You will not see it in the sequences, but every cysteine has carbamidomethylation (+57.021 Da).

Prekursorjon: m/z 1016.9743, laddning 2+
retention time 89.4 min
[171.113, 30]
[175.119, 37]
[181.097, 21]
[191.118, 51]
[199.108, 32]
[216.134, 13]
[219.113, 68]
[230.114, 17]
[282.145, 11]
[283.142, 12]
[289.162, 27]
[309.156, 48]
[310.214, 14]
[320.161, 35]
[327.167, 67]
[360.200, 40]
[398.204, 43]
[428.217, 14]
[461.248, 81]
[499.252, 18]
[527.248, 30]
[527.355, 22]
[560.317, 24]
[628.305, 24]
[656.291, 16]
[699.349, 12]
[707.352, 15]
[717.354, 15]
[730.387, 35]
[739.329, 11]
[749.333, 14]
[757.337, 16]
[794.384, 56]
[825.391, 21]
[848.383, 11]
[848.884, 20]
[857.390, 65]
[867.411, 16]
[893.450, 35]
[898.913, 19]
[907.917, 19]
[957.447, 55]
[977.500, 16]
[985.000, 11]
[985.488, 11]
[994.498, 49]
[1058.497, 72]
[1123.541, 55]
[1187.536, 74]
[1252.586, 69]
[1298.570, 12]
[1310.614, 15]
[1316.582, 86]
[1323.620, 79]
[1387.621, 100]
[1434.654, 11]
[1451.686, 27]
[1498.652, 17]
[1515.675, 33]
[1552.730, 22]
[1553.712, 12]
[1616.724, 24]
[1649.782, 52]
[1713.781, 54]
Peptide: AFTPTQAEETYSM[Oxidation]VTANR
Certainty: 99%
Error: +6.5 ppm
Order not fixed by the main ion series: A1-F2
Marked peaks:
171.113,int(TP-CO)
175.119,y1
181.097,int(TP-H2O)
191.118,a2
199.108,int(TP)
219.113,b2
230.114,int(TQ)
289.162,y2
309.156,int(PTQ-H2O)
320.161,b3
327.167,int(PTQ)
360.200,y3
398.204,int(PTQA)
428.217,int(TPTQ)
461.248,y4
527.248,int(PTQAE)
560.317,y5
628.305,b6-H2O
656.291,int(PTQAEE)
699.349,b7-H2O
707.352,y6
717.354,b7
730.387,y7-CH4SO
749.333,y13-H2O 2+
794.384,y7
825.391,y15-CH4SO 2+
848.383,y15-H2O 2+
848.884,y15-NH3 2+
857.390,y15 2+
893.450,y8-CH4SO
898.913,y16-H2O 2+
907.917,y16 2+
957.447,y8
994.498,y9-CH4SO
1058.497,y9
1123.541,y10-CH4SO
1187.536,y10
1252.586,y11-CH4SO
1298.570,y11-H2O
1316.582,y11
1323.620,y12-CH4SO
1387.621,y12
1451.686,y13-CH4SO
1498.652,y13-NH3
1515.675,y13
1552.730,y14-CH4SO
1616.724,y14
1649.782,y15-CH4SO
1713.781,y15

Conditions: Digestion enzyme: trypsin. Data acquired on Q Exactive.